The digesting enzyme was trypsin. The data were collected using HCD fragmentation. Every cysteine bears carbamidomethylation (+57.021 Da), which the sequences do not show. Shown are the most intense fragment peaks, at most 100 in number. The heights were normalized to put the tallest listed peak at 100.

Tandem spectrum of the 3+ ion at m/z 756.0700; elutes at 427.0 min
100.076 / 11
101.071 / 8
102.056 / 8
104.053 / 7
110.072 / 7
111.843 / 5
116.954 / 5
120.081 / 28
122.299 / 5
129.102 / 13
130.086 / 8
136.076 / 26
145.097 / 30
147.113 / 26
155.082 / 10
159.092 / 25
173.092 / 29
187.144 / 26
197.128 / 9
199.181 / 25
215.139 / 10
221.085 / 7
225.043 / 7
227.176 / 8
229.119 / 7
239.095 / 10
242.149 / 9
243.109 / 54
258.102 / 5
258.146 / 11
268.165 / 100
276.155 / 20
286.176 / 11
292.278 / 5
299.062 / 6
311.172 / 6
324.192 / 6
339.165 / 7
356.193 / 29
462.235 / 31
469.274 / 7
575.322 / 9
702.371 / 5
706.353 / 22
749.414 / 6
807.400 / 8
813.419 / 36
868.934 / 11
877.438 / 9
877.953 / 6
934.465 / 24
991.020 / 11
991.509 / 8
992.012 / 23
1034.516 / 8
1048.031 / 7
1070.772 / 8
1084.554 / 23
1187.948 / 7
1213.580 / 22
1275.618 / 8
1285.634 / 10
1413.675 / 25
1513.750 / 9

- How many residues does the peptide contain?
  Its length is 19 residues.

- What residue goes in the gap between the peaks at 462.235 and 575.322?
  Observed 113.087, residue mass 113.084, matched to leucine or isoleucine (L/I).

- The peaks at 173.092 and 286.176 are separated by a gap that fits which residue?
  Subtraction gives 113.084, which matches the residue mass of leucine or isoleucine (L/I) (113.084).

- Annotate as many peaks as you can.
  268.165 = b3-H2O | 243.109 = internal NQ | 813.419 = y13(2+) | 462.235 = y3 | 145.097 = a2 | 173.092 = b2 | 356.193 = internal LNQ | 147.113 = y1 | 187.144 = internal TL-CO | 1413.675 = y11 | 199.181 = internal LL-CO | 159.092 = imm(W) | 934.465 = y15(2+) | 1084.554 = y8 | 1213.580 = y9 | 706.353 = y5 | 276.155 = y2 | 129.102 = y1-H2O | 286.176 = b3 | 868.934 = y14-NH3(2+) | 258.146 = y2-H2O | 991.020 = y16(2+) | 155.082 = b2-H2O | 215.139 = internal TL | 197.128 = internal TL-H2O | 575.322 = y4 | 242.149 = internal QL | 877.438 = y14(2+) | 227.176 = internal LL | 130.086 = y1-NH3 | 101.071 = imm(Q) | 102.056 = imm(E) | 110.072 = imm(H) | 104.053 = imm(M) | 469.274 = internal LLNQ | 229.119 = internal VE

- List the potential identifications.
  1) ATLLNQLVEAEHQIMLWEK, 99%

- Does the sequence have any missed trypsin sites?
  None present.

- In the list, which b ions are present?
  b2 and b3.

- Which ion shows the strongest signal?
  That's b3-H2O at m/z 268.165, in other words the first 3 residues (ATL), charge 1+ after loss of water.